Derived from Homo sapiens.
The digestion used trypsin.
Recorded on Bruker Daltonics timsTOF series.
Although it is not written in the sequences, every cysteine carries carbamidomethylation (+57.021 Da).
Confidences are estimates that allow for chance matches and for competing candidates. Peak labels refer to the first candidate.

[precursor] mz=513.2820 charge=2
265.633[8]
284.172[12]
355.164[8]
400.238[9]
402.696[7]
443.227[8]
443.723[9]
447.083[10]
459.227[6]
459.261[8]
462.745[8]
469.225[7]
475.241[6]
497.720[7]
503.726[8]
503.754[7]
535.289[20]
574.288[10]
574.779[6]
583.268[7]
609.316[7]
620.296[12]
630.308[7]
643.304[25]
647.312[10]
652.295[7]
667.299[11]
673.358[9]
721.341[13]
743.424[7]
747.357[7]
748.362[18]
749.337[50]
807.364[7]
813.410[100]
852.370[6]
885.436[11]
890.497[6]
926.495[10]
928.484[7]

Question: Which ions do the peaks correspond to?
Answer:
* 284.172 = y2 +HK
* 643.304 = y5 +ETE
* 813.410 = y7 +GL
* 926.495 = y8 +L

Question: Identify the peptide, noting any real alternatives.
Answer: VLGLETEHK
Confidence: 0.98